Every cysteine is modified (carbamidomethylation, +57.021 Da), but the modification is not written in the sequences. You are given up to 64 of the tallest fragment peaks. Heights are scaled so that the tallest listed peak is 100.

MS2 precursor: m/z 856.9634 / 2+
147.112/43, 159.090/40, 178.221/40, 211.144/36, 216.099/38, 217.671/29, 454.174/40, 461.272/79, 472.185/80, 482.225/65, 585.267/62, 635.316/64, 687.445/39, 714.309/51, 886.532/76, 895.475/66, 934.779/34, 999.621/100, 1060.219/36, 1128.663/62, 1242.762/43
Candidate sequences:
1. CISQ(-nh3)LELAQLIGTGVK (0.40)
What each peak is:
999.621 y10
472.185 b4
461.272 y5
886.532 y9
585.267 b5
1128.663 y11
714.309 b6
147.112 y1
454.174 b4-H2O
687.445 y7
216.099 GTG internal

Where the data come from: Species of origin: Homo sapiens. Recorded for this sample: material: retinal pigment epithelium, organelle-enriched fraction; clinical group: early AMD (Minnesota Grading System stage 2). The protease used was trypsin. Analysis was carried out on Orbitrap Fusion Lumos.